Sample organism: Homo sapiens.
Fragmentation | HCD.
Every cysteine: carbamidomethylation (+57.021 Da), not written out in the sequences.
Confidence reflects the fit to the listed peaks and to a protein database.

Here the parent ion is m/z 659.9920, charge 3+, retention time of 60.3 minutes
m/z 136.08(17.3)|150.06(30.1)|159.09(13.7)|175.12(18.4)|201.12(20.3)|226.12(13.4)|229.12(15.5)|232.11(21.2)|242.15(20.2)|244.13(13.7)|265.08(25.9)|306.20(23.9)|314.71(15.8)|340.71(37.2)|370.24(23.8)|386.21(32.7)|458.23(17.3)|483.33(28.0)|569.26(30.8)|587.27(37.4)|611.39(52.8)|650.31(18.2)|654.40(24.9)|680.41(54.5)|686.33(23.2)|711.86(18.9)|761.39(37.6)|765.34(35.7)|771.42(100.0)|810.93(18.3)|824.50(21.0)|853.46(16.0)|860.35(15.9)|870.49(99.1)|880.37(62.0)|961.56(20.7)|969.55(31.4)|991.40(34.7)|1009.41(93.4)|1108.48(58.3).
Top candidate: KLQIQCVVEDDKVGTDM
Match confidence: high
Modifications: only the fixed ones; Neutral mass: 1976.954 Da; Residues whose order the peaks leave open: K1-Q3, K12-T15
Assigned peaks: 150.06 (y1); 265.08 (y2); 650.31 (y6); 765.34 (y7); 880.37 (y8); 1009.41 (y9); 1108.48 (y10); 370.24 (b3); 483.33 (b4); 611.39 (b5); 306.20 (b5^2); 771.42 (b6); 386.21 (b6^2); 870.49 (b7); 969.55 (b8); 991.40 (y9-H2O); 853.46 (b7-NH3); 201.12 (int VE-CO); 229.12 (int VE); 242.15 (int LQ); 244.13 (int DK); 458.23 (int DDKV)